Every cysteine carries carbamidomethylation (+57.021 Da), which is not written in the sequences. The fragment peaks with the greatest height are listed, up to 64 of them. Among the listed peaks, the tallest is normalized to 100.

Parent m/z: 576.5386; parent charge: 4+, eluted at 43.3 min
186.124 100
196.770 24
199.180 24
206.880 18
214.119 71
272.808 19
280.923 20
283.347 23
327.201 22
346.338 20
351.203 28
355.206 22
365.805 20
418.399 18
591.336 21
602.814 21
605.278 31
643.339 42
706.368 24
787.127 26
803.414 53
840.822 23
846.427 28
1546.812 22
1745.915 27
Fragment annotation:
186.124  a2
214.119  b2
803.414  y7
706.368  y6
355.206  y3
327.201  b3
591.336  y5
Top candidate: NVIIWGNHSSTQYPDVHHAK
Chance of being right: 90%
Molecular formula: C103H151N31O30
Calculated monoisotopic mass: 2302.1243 Da
Mass error: +0.4 ppm
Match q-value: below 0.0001
Observed mass: 2302.125 Da

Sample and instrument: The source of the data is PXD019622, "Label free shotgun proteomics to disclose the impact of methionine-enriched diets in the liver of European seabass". Species sampled: Dicentrarchus labrax. Sample conditions: material: liver; time: 85 days of feeding. Proteolysis was carried out with trypsin. The spectra were recorded on Q Exactive.